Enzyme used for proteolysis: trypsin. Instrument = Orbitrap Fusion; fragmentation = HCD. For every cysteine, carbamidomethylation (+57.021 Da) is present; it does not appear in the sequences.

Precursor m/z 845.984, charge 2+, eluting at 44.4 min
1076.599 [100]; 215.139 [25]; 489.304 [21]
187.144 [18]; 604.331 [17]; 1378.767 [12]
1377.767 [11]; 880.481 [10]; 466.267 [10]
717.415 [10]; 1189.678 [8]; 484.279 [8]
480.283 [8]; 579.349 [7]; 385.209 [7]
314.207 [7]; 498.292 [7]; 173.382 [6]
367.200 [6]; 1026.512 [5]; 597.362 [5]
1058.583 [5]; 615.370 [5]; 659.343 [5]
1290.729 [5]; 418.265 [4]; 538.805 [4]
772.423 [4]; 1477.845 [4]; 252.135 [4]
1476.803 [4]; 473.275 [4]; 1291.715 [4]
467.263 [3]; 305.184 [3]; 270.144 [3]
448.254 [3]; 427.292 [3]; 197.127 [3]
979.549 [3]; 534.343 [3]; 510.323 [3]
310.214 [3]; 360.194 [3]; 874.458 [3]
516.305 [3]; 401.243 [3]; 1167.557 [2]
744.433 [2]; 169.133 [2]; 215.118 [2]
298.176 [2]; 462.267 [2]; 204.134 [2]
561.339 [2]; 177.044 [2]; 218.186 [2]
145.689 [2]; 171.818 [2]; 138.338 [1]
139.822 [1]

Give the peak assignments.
[(1076.599, "y10"), (215.139, "b2"), (489.304, "y5"), (187.144, "a2"), (604.331, "y6"), (1378.767, "y13 isotope"), (1377.767, "y13"), (880.481, "y8"), (717.415, "y7"), (1189.678, "y11"), (484.279, "b5-H2O"), (314.207, "b3"), (597.362, "b6-H2O"), (1058.583, "y10-H2O"), (615.370, "b6"), (659.343, "internal PVYLN(deam)A"), (1290.729, "y12"), (418.265, "y4"), (538.805, "y10 2+"), (473.275, "internal LPVY"), (305.184, "y3"), (197.127, "b2-H2O"), (979.549, "y9"), (310.214, "internal LPV"), (360.194, "internal PVY"), (401.243, "b4"), (204.134, "y2")]

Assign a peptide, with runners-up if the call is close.
TLVSTLPVYLN(deam)ALTGK
Reliability: 99%

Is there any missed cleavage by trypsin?
Count: 0.